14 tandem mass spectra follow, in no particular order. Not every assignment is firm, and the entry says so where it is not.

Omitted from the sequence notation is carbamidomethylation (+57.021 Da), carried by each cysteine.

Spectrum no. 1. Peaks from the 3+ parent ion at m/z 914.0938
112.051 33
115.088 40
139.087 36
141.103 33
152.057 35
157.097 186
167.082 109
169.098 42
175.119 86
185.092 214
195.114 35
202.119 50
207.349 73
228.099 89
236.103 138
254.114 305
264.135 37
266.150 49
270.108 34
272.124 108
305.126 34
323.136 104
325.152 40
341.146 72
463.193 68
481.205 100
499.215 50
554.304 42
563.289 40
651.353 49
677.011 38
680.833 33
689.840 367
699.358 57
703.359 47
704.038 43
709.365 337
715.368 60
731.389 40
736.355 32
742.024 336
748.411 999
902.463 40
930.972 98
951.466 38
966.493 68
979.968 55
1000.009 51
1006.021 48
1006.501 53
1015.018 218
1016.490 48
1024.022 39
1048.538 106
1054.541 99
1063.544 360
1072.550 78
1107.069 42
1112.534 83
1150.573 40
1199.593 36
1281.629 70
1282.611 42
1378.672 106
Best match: ASSPSSPPAGGSTGVSSARPSS(+79.97)PPPPGGAR
Confidence in the match: possible
Alternative assignments: ASSPSSPPAGGSTGVSSARPS(+79.97)SPPPPGGAR - unlikely; ASSPSSPPAGGSTGVS(+79.97)SARPSSPPPPGGAR - unlikely; ASSPSSPPAGGSTGVSS(+79.97)ARPSSPPPPGGAR - unlikely
The peaks do not settle the modification site.
Annotation for the first candidate: 748.411 = y8+; 1063.544 = y24-H3PO4++; 254.114 = int(SSP-H2O); 1015.018 = y23-H3PO4++; 272.124 = int(SSP); 930.972 = y21-H3PO4++; 228.099 = b3-H2O+; 175.119 = y1+; 1112.534 = y24++; 966.493 = y22-H3PO4++; 979.968 = y21++; 499.215 = b6-H2O+; 651.353 = y7+; 266.150 = int(PPA); 554.304 = y6+; 1107.069 = y25-H3PO4++; 1282.611 = y28-H2O++; 731.389 = y8-NH3+; 902.463 = y20-H3PO4++; 1150.573 = y26-H3PO4++; 325.152 = b4-H2O+

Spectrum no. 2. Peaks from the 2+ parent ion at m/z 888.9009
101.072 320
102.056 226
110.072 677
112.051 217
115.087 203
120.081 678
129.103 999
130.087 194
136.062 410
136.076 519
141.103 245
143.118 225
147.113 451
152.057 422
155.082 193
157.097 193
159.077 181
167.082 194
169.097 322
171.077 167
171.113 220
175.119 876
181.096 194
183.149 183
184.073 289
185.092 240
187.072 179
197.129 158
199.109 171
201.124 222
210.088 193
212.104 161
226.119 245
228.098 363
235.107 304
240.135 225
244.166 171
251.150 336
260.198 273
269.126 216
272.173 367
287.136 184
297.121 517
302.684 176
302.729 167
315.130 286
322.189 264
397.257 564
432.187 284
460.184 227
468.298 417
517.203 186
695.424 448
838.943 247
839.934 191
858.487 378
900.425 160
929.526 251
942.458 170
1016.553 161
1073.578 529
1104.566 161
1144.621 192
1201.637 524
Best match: SGT(+79.97)SYGAGSAYGGIAHLK
Confidence in the match: possible
Alternative assignments: SGTS(+79.97)YGAGSAYGGIAHLK - possible; S(+79.97)GTSYGAGSAYGGIAHLK - unlikely
The peaks do not settle the modification site.
Annotation for the first candidate: 129.103 = y1-H2O+; 110.072 = immonium H; 397.257 = y3+; 1073.578 = y11+; 1201.637 = y13+; 136.076 = immonium Y; 147.113 = y1+; 695.424 = y7+; 468.298 = y4+; 858.487 = y8+; 228.098 = b3-H3PO4+; 315.130 = b4-H3PO4+; 260.198 = y2+; 322.189 = int(IAH); 929.526 = y9+; 130.087 = y1-NH3+; 1144.621 = y12+; 287.136 = int(AGSA); 1016.553 = y10+

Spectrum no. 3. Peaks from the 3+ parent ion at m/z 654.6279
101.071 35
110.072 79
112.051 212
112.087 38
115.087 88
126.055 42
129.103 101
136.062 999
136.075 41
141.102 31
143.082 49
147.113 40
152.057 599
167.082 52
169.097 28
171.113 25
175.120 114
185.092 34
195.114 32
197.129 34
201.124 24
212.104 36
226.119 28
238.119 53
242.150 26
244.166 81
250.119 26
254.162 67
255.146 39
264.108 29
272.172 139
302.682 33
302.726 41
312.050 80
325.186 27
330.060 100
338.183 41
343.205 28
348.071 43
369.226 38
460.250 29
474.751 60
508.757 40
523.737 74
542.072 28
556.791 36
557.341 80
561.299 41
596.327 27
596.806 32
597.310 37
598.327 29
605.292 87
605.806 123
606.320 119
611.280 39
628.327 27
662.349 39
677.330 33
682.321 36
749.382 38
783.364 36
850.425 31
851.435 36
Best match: AAVTVS(+79.97)PAAS(+79.97)PTSTTTSPR
Confidence in the match: probable
Alternative assignments: AAVT(+79.97)VSPAAS(+79.97)PTSTTTSPR - unlikely
The peaks do not settle the modification site.
Annotation for the first candidate: 272.172 = y2+; 175.120 = y1+; 115.087 = a2+; 254.162 = y2-H2O+; 143.082 = b2+; 561.299 = y5+; 508.757 = y10-H3PO4++; 662.349 = y6+; 255.146 = y2-NH3+; 112.087 = immonium R-NH3; 749.382 = y7+; 850.425 = y8+; 460.250 = y4+; 628.327 = y13-H3PO4++; 325.186 = b4-H2O+; 242.150 = b3+

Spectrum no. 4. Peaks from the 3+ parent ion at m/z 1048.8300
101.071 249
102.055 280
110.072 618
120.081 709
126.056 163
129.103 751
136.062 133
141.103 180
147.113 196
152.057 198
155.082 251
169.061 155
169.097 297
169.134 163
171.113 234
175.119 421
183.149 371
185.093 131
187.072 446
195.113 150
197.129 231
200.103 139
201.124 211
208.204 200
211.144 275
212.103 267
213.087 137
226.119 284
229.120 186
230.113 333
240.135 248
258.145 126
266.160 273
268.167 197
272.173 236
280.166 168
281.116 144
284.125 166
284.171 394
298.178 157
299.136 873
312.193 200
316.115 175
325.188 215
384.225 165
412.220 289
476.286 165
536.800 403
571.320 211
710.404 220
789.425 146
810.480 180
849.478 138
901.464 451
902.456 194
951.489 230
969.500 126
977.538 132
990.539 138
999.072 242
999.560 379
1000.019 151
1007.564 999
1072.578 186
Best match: (+42.01)-SGEPLTKVDSAVQGLEAT(+79.97)S(+79.97)PPKESHIHK
Confidence in the match: unlikely
Alternative assignments: (+42.01)-SGEPLTKVDS(+79.97)AVQGLEATS(+79.97)PPKESHIHK - unlikely; (+42.01)-SGEPLT(+79.97)KVDSAVQGLEATS(+79.97)PPKESHIHK - unlikely; (+42.01)-SGEPLTKVDS(+79.97)AVQGLEAT(+79.97)SPPKESHIHK - unlikely
The peaks do not settle the modification site.
Annotation for the first candidate: 129.103 = y1-H2O+; 110.072 = immonium H; 187.072 = b2+; 536.800 = y9++; 284.171 = y2+; 102.055 = a1+; 266.160 = y2-H2O+; 101.071 = immonium Q; 240.135 = int(SAV-H2O); 951.489 = b9-H2O+; 312.193 = int(PLT); 147.113 = y1+; 316.115 = b3+; 284.125 = int(GEP); 169.061 = b2-H2O+; 969.500 = b9+; 258.145 = int(SAV)

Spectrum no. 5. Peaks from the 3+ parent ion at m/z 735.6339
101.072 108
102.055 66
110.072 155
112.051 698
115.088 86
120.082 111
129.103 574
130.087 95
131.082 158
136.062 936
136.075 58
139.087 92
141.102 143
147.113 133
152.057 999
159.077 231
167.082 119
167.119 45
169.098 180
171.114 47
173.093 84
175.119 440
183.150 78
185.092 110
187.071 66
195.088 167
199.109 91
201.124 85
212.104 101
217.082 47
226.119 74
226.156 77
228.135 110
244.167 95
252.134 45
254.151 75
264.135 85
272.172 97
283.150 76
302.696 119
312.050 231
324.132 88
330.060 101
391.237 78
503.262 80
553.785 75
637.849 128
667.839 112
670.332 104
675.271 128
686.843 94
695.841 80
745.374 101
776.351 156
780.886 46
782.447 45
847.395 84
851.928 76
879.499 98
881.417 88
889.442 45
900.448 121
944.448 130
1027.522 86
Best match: GHEMHT(+79.97)PPLT(+79.97)PAGTDNVDR
Confidence in the match: probable
Annotation: 175.119 = y1+; 195.088 = b2+; 776.351 = y7+; 110.072 = immonium H; 944.448 = y9+; 675.271 = b6-H3PO4+; 667.839 = y13-H3PO4++; 324.132 = b3+; 847.395 = y8+; 503.262 = y4+; 102.055 = immonium E; 252.134 = y4++

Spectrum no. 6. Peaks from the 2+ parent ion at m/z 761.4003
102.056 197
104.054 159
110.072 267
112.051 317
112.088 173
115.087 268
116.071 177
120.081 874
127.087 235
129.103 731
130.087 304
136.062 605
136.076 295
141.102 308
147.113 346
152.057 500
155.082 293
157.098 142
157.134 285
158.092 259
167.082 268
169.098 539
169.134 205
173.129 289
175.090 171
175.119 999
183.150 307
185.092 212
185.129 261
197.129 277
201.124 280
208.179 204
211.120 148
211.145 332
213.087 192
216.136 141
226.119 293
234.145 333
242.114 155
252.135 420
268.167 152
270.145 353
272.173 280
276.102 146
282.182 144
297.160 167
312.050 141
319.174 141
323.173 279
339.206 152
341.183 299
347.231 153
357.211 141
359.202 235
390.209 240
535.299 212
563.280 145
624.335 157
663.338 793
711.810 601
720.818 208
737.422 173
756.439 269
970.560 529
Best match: LPATAPVSS(+79.97)ASILSK
Confidence in the match: unlikely
Alternative assignments: LPATAPVS(+79.97)SASILSK - unlikely; LPATAPVSSAS(+79.97)ILSK - unlikely
The peaks do not settle the modification site.
Annotation for the first candidate: 129.103 = y1-H2O+; 970.560 = y10-H3PO4+; 147.113 = y1+; 234.145 = y2+; 211.145 = b2+; 183.150 = a2+; 130.087 = y1-NH3+; 737.422 = b8+; 347.231 = y3+; 282.182 = b3+; 216.136 = y2-H2O+

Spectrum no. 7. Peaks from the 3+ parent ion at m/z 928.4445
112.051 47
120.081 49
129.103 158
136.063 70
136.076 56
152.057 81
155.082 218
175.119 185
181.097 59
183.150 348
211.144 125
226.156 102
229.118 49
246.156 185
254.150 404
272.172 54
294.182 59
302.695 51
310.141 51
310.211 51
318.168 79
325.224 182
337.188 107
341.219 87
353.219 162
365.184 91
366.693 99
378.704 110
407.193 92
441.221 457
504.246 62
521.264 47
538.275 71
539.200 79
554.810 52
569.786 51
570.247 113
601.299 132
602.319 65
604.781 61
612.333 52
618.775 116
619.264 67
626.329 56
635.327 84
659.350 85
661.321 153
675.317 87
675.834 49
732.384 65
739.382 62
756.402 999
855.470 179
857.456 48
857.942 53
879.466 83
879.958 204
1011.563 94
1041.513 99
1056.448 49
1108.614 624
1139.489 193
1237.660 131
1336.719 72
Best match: ASRGS(+79.97)PPPPET(+79.97)PIVEPGVVPGGGIEAR
Confidence in the match: likely
Alternative assignments: AS(+79.97)RGSPPPPET(+79.97)PIVEPGVVPGGGIEAR - unlikely
The peaks do not settle the modification site.
Annotation for the first candidate: 756.402 = y8+; 1108.614 = y12+; 441.221 = b5-H3PO4+; 254.150 = int(PGV); 183.150 = int(PI-CO); 155.082 = int(PG); 1139.489 = b11-H3PO4+; 246.156 = y2+; 175.119 = y1+; 855.470 = y9+; 353.219 = int(PGVV); 1237.660 = y13+; 211.144 = int(PI); 618.775 = b12-H3PO4++; 570.247 = b11-H3PO4++; 378.704 = y8++; 366.693 = b8-H3PO4++; 1011.563 = y11+; 675.317 = b13-H3PO4++; 659.350 = y7+; 635.327 = b7-H3PO4+; 318.168 = b7-H3PO4++; 539.200 = b5+; 1336.719 = y14+; 538.275 = b6-H3PO4+; 732.384 = b8-H3PO4+; 602.319 = y6+; 739.382 = y8-NH3+; 554.810 = y12++; 310.211 = int(PIV); 1056.448 = b10+; 229.118 = int(VE)

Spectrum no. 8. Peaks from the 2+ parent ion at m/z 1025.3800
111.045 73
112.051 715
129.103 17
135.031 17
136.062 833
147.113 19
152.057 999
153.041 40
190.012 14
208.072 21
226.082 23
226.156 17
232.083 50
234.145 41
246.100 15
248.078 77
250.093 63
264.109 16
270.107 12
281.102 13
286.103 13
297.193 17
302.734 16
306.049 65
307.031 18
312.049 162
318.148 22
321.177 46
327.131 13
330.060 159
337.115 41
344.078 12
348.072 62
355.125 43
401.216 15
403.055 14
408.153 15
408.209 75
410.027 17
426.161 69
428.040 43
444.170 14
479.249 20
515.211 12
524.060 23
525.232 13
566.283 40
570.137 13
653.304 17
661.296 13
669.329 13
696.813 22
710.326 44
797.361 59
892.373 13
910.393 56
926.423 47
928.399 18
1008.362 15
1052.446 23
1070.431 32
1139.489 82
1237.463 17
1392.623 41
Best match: ESSS(+79.97)AASISGS(+79.97)ESGSSASSSK
Confidence in the match: unlikely
Alternative assignments: ESS(+79.97)SAASISGS(+79.97)ESGSSASSSK - unlikely; ES(+79.97)SSAASISGS(+79.97)ESGSSASSSK - unlikely; ESSS(+79.97)AASIS(+79.97)GSESGSSASSSK - unlikely
The peaks do not settle the modification site.
Annotation for the first candidate: 1139.489 = y13-H3PO4+; 408.209 = y4+; 797.361 = y9+; 926.423 = y10+; 321.177 = y3+; 710.326 = y8+; 234.145 = y2+; 566.283 = y6+; 1052.446 = y12-H3PO4+; 479.249 = y5+; 147.113 = y1+; 1237.463 = y13+; 129.103 = y1-H2O+; 653.304 = y7+; 444.170 = b5-H3PO4+; 286.103 = b3-H2O+; 515.211 = b6-H3PO4+

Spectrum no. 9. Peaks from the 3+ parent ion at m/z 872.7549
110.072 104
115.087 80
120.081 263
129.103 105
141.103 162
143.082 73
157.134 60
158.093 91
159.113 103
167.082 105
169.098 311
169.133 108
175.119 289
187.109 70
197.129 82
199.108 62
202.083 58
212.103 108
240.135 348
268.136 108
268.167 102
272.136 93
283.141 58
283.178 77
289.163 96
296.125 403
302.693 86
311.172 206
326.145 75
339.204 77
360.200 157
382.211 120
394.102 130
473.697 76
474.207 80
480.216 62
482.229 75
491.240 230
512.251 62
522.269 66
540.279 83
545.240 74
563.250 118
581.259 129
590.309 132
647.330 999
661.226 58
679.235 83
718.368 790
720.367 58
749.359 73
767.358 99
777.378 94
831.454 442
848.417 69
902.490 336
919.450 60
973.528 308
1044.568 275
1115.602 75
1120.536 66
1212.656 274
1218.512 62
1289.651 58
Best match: SVPSEPST(+79.97)PVAASNPAAAAIAGVMANR
Confidence in the match: unlikely
Alternative assignments: SVPSEPSTPVAAS(+79.97)NPAAAAIAGVMANR - unlikely; SVPSEPS(+79.97)TPVAASNPAAAAIAGVMANR - unlikely; SVPS(+79.97)EPSTPVAASNPAAAAIAGVMANR - unlikely
The peaks do not settle the modification site.
Annotation for the first candidate: 647.330 = y6+; 718.368 = y7+; 831.454 = y8+; 240.135 = int(PAA); 902.490 = y9+; 169.098 = b2-H2O+; 973.528 = y10+; 175.119 = y1+; 1044.568 = y11+; 1212.656 = y13+; 491.240 = y4+; 311.172 = int(PAAA); 360.200 = y3+; 590.309 = y5+; 382.211 = int(PAAAA); 212.103 = int(NP); 169.133 = int(VP-CO); 159.113 = a2+; 268.167 = int(PVA); 767.358 = b8-H3PO4+; 289.163 = y2+; 272.136 = y2-NH3+; 158.093 = y1-NH3+; 540.279 = int(PVAASN); 679.235 = int(PSEPST(+79.97)); 197.129 = int(VP); 115.087 = int(AA-CO); 339.204 = int(PVAA); 1115.602 = y12+; 482.229 = b5-H2O+; 143.082 = int(AA); 187.109 = b2+; 283.141 = int(NPA); 202.083 = int(SN)

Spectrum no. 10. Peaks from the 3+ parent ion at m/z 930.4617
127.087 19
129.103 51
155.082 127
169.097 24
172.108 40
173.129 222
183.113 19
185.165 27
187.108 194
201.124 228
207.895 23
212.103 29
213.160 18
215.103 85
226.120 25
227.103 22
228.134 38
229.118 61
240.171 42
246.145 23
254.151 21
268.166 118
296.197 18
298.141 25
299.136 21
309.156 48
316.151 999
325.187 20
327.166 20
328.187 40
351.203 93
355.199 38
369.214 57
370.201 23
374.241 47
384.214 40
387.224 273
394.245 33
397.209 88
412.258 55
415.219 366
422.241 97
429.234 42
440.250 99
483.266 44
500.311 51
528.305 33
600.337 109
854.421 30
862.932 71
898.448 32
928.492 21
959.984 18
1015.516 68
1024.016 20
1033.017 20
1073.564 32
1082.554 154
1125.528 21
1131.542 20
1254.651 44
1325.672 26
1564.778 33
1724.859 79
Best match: SLDVIPGLTAPNSTAGS(+79.97)ISGRDPEKQV
Confidence in the match: probable
Alternative assignments: SLDVIPGLTAPNS(+79.97)TAGSISGRDPEKQV - unlikely
The peaks do not settle the modification site.
Annotation for the first candidate: 316.151 = b3+; 415.219 = b4+; 387.224 = a4+; 201.124 = b2+; 173.129 = a2+; 187.108 = int(DV-CO); 1082.554 = y22-H3PO4++; 155.082 = int(PG); 268.166 = int(IPG); 600.337 = y5+; 440.250 = int(PGLTA); 397.209 = b4-H2O+; 215.103 = int(DV); 1724.859 = y17-H3PO4+; 862.932 = y17-H3PO4++; 1015.516 = y9+; 229.118 = y2-NH3+; 369.214 = int(PGLT); 500.311 = a5+; 374.241 = y3+; 1254.651 = y12-H3PO4+; 328.187 = int(LDV); 228.134 = y2-H2O+; 355.199 = int(PEK); 528.305 = b5+; 898.448 = y18-H3PO4++; 212.103 = int(PN); 185.165 = int(VI-CO); 1325.672 = y13-H3PO4+; 298.141 = b3-H2O+; 169.097 = int(AP); 246.145 = y2+; 227.103 = int(PE); 928.492 = y8+; 299.136 = int(PNS); 1131.542 = y22++; 127.087 = int(PG-CO); 183.113 = b2-H2O+; 213.160 = int(VI)

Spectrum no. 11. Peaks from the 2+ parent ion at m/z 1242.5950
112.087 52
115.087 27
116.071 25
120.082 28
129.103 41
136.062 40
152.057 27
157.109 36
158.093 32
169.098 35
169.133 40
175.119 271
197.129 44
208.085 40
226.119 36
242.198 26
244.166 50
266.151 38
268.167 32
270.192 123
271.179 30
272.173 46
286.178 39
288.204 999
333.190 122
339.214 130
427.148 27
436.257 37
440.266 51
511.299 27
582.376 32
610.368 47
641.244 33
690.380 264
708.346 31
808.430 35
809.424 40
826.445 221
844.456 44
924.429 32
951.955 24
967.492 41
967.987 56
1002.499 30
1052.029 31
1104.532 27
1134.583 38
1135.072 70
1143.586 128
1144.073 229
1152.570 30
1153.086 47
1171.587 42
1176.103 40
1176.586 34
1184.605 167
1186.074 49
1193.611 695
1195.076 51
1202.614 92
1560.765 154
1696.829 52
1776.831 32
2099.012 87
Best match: RLS(+79.97)TAVTDSGAAAVGNQDSLSDIR
Confidence in the match: likely
Alternative assignments: RLST(+79.97)AVTDSGAAAVGNQDSLSDIR - unlikely
The peaks do not settle the modification site.
Annotation for the first candidate: 288.204 = y2+; 1193.611 = prec-H3PO4++; 175.119 = y1+; 690.380 = y6+; 826.445 = b8-H3PO4+; 1560.765 = y16+; 339.214 = b3-H3PO4+; 270.192 = b2+; 2099.012 = b22-H3PO4+; 1696.829 = b18-H3PO4+; 112.087 = immonium R-NH3; 440.266 = b4-H3PO4+; 610.368 = b6-H3PO4+; 157.109 = y1-H2O+; 158.093 = y1-NH3+; 1776.831 = y18+; 924.429 = b8+; 708.346 = b6+; 271.179 = y2-NH3+; 511.299 = b5-H3PO4+; 1104.532 = y10+; 242.198 = a2+

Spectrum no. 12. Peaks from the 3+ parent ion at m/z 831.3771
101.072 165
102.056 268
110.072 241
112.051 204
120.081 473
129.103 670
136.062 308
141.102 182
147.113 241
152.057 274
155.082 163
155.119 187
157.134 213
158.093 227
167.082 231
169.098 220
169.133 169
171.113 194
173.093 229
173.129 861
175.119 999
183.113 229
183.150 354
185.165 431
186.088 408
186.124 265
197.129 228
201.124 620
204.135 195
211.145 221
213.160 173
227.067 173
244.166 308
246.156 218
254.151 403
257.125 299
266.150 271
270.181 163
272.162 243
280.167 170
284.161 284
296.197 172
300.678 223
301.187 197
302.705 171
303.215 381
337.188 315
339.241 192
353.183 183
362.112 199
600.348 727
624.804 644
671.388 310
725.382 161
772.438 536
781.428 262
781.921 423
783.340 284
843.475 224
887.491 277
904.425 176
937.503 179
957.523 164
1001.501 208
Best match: ALSLASTKGGS(+79.97)S(+79.97)DAENATAPAEKR
Confidence in the match: unlikely
Alternative assignments: ALSLAS(+79.97)T(+79.97)KGGSSDAENATAPAEKR - unlikely; ALSLAS(+79.97)TKGGSS(+79.97)DAENATAPAEKR - unlikely; ALSLAS(+79.97)TKGGS(+79.97)SDAENATAPAEKR - unlikely
The peaks do not settle the modification site.
Annotation for the first candidate: 175.119 = y1+; 600.348 = y5+; 772.438 = y7+; 254.151 = b3-H2O+; 303.215 = y2+; 671.388 = y6+; 244.166 = a3+; 783.340 = y15-H3PO4++; 102.056 = immonium E; 272.162 = b3+; 158.093 = y1-NH3+; 843.475 = y8+; 300.678 = y5++; 157.134 = a2+; 957.523 = y9+

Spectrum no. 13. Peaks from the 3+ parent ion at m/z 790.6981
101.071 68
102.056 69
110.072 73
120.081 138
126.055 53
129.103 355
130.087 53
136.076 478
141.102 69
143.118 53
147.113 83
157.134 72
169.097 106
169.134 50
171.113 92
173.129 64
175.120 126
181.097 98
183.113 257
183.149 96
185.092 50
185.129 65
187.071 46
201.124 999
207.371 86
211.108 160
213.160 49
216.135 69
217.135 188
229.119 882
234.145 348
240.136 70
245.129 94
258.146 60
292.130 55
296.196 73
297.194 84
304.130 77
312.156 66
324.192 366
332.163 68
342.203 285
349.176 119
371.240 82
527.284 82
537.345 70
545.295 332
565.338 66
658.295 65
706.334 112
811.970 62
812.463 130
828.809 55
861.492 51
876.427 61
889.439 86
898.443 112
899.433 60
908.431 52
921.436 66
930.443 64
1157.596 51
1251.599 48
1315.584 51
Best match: EVLAPFSM(+15.99)SHTNGRTT(+79.97)PVDSK
Confidence in the match: possible
Alternative assignments: EVLAPFSM(+15.99)SHT(+79.97)NGRTTPVDSK - unlikely; EVLAPFSM(+15.99)SHTNGRT(+79.97)TPVDSK - unlikely
The peaks do not settle the modification site.
Annotation for the first candidate: 201.124 = a2+; 229.119 = b2+; 324.192 = b3-H2O+; 129.103 = y1-H2O+; 234.145 = y2+; 545.295 = y5+; 342.203 = b3+; 217.135 = int(PF-CO); 211.108 = b2-H2O+; 120.081 = immonium F; 349.176 = y3+; 169.097 = int(AP); 245.129 = int(PF); 147.113 = y1+; 527.284 = y5-H2O+; 110.072 = immonium H; 157.134 = int(LA-CO); 216.135 = y2-H2O+; 141.102 = int(AP-CO); 102.056 = a1+; 332.163 = int(PFS); 312.156 = int(PVD); 185.129 = int(LA); 930.443 = y17-H3PO4++; 130.087 = y1-NH3+; 1157.596 = y11-H3PO4+; 213.160 = int(VL)

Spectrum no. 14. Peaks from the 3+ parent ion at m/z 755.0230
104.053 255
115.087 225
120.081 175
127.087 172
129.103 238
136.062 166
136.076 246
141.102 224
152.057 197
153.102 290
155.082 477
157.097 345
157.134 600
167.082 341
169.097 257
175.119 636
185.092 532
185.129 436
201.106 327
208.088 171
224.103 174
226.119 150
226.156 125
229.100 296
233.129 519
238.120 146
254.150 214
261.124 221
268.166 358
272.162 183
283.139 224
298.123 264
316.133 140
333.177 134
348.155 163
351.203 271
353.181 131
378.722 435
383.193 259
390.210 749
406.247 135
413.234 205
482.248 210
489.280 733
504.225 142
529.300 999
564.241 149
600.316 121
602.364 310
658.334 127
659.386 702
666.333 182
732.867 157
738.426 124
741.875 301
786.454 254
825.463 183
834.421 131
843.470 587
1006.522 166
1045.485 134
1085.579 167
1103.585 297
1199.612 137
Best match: AISPMPS(+79.97)PANGGPYSPGLVSQR
Confidence in the match: likely
Alternative assignments: AIS(+79.97)PMPSPANGGPYSPGLVSQR - unlikely; AISPMPSPANGGPYS(+79.97)PGLVSQR - unlikely
The peaks do not settle the modification site.
Annotation for the first candidate: 390.210 = y3+; 489.280 = y4+; 659.386 = y6+; 175.119 = y1+; 157.134 = a2+; 843.470 = y8+; 185.092 = int(SP); 233.129 = int(PY-CO); 155.082 = int(GP); 185.129 = b2+; 378.722 = y7++; 268.166 = int(PGL); 157.097 = int(SP-CO); 167.082 = int(SP-H2O); 201.106 = int(PM-CO); 602.364 = y5+; 741.875 = y15-NH3++; 1103.585 = y10+; 229.100 = int(PM); 351.203 = b4-H2O+; 298.123 = int(SPM-H2O); 169.097 = int(PA); 104.053 = immonium M; 136.076 = immonium Y; 141.102 = int(PA-CO); 283.139 = int(PAN); 261.124 = int(PY); 254.150 = b3-H2O+; 482.248 = b5-H2O+; 413.234 = y8-H2O++; 272.162 = b3+; 825.463 = y8-H2O+; 666.333 = y13++; 127.087 = int(GP-CO); 1085.579 = y10-H2O+; 348.155 = int(PYS); 316.133 = int(SPM); 1199.612 = y12-H2O+; 834.421 = b9-H3PO4+; 738.426 = y7-H2O+; 600.316 = y12-H2O++

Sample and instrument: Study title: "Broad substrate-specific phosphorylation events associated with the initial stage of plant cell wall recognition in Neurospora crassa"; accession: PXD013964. Species: Neurospora crassa. The protein sample was treated with trypsin for digestion. The mass spectrometer was Q Exactive.